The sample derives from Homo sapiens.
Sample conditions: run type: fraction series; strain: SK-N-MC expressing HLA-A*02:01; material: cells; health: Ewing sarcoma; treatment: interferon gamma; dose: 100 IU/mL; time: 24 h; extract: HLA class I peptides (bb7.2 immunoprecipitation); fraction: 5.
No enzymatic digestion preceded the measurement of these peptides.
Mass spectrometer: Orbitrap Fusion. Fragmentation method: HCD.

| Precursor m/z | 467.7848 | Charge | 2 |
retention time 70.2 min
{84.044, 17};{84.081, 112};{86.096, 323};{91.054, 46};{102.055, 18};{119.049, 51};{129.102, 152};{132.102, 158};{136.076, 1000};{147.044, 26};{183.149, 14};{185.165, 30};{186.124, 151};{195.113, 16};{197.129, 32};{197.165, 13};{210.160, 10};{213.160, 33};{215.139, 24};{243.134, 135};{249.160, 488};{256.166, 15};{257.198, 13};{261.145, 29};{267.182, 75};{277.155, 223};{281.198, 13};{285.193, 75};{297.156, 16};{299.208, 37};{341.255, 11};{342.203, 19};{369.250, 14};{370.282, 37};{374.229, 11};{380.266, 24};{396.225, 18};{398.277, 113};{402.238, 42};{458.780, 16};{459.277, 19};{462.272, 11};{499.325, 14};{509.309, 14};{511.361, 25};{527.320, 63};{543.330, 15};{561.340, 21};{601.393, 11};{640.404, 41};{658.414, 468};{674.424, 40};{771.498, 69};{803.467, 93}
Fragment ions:
| m/z | ion |
|---|---|
| 132.102 | y1 |
| 261.145 | y2 |
| 374.229 | y3 |
| 601.393 | y5 |
| 658.414 | y6 |
| 771.498 | y7 |
| 277.155 | b2 |
| 462.272 | b4 |
| 561.340 | b5 |
| 674.424 | b6 |
| 803.467 | b7 |
| 402.238 | b7²⁺ |
| 243.134 | y2-H2O |
| 640.404 | y6-H2O |
| 543.330 | b5-H2O |
| 249.160 | a2 |
| 458.780 | prec-H2O²⁺ |
| 185.165 | internal-VL-CO |
| 186.124 | internal-GK |
| 213.160 | internal-VL |
| 285.193 | internal-GKV |
| 299.208 | internal-LGK |
| 341.255 | internal-KVL |
| 342.203 | internal-VLE |
| 398.277 | internal-LGKV |
| 84.044 | E-H2O immonium |
| 84.081 | K-NH3 immonium |
| 86.096 | L/I immonium |
| 102.055 | E immonium |
| 136.076 | Y immonium |
| 459.277 | prec-H2O²⁺ M+1 |
Proposed sequence: YLGKVLEL, almost certain, 99%
Modifications: none; Elemental formula: C45H75N9O12; Calculated mass: 933.5535 Da; Precursor error: +1.6 ppm; Explained intensity: 84%; Bond coverage: 7 of 7; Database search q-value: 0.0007; Precursor neutral mass: 933.555 Da